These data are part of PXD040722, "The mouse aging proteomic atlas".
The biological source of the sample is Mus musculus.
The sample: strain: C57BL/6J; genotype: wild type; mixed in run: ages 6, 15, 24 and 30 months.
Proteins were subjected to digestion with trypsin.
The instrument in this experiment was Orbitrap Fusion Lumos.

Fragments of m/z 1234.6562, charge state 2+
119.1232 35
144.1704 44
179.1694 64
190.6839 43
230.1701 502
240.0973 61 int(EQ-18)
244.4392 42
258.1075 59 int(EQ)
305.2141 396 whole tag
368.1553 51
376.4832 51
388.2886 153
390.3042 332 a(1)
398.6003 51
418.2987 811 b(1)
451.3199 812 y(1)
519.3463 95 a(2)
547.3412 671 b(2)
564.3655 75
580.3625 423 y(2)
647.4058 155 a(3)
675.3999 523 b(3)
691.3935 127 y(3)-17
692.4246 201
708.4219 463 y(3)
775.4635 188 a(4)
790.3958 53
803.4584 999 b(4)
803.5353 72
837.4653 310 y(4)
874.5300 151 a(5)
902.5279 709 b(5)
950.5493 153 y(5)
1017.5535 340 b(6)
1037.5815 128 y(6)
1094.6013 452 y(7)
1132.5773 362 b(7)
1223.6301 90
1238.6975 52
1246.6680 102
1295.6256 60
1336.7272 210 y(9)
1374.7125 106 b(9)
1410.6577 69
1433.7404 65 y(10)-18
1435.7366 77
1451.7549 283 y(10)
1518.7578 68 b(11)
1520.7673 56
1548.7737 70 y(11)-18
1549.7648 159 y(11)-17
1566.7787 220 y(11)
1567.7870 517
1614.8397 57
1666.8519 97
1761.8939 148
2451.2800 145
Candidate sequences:
#1 (+304.21)-LEQQVDDLEGSLEQEK(+304.21)	99%
Calculated mass: 2467.2939 Da; Error: +1.6 ppm; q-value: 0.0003; Observed mass: 2467.298 Da; Residues whose order the peaks leave open: L8-E9